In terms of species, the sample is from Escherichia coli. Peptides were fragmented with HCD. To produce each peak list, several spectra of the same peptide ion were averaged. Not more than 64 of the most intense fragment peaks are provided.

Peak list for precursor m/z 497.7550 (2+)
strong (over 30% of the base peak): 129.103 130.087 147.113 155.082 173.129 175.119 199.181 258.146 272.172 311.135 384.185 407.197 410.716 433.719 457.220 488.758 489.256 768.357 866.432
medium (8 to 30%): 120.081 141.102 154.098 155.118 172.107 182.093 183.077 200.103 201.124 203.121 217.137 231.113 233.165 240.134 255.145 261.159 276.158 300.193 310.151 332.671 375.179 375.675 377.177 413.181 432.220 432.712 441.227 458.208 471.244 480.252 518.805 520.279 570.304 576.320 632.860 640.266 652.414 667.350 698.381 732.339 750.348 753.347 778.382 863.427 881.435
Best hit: QAQFIMEK
Posterior probability: 99%
Molecular formula: C44H71N11O13S
Monoisotopic mass: 993.4954 Da
Matched intensity: 32%
Protein match: Adenylate kinase (adk, P69441)
Residues the ladder does not order: Q1-A2
Peak identities:
* 120.081 = imm F
* 129.103 = y_1-H2O
* 130.087 = y_1-NH3
* 147.113 = y_1
* 172.107 = a_2
* 182.093 = b_2-H2O
* 183.077 = b_2-NH3
* 200.103 = b_2
* 233.165 = int. FI-CO
* 258.146 = y_2-H2O
* 261.159 = int. FI
* 276.158 = y_2
* 310.151 = b_3-H2O
* 311.135 = b_3-NH3
* 407.197 = y_3
* 457.220 = b_4-H2O
* 458.208 = b_4-NH3
* 520.279 = y_4
* 570.304 = b_5-H2O
* 667.350 = y_5
* 778.382 = y_6-NH3